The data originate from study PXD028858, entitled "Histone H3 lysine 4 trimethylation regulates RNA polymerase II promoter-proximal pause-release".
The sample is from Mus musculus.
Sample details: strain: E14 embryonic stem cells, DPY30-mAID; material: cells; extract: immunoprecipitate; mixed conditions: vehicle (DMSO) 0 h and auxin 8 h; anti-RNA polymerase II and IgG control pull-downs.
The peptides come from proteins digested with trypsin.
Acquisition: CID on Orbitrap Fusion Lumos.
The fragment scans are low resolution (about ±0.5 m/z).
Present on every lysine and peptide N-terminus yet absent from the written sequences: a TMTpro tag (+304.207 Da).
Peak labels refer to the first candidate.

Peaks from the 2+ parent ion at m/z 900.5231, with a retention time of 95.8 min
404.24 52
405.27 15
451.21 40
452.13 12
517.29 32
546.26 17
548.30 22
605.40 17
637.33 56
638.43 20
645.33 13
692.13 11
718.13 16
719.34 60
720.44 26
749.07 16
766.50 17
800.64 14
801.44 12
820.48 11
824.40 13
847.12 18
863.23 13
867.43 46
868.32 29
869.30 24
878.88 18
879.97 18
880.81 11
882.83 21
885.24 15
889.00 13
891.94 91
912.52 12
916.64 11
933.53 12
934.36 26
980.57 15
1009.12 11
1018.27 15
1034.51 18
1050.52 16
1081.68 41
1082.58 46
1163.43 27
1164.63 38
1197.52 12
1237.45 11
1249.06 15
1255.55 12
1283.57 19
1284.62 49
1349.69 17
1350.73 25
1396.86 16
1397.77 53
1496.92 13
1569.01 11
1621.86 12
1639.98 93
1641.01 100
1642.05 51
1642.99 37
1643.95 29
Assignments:
| m/z | ion |
|---|---|
| 451.21 | y1 +K |
| 637.33 | y2 +W |
| 766.50 | y3 +E |
| 867.43 | y4 +T |
| 980.57 | y5 +L |
| 1081.68 | y6 +T |
| 1283.57 | y8 +SD |
| 404.24 | b1 +V |
| 517.29 | b2 +L |
| 719.34 | b4 +SD |
| 820.48 | b5 +T |
| 933.53 | b6 +L |
| 1034.51 | b7 +T |
| 1163.43 | b8 +E |
| 1349.69 | b9 +W |
| 891.94 | prec-H2O^2+ |
| 405.27 | b1 13C |
| 452.13 | y1 13C |
| 638.43 | y2 13C |
| 720.44 | b4 13C |
| 868.32 | y4 13C |
Leading candidate: VLSDTLTEWK
How sure: 0.99
Modified residues: only the fixed ones
Formula: C70[13C]14H136N14[15N]4O24
Calculated monoisotopic mass: 1799.0326 Da
Error: -0.5 ppm
Matched intensity: 39%
Bond coverage: 8 of 9
Protein: Putative RNA polymerase II subunit B1 CTD phosphatase Rpap2 (Rpap2, Q8VC34)
Residues: 369-378
Residues the ladder does not order: S3-D4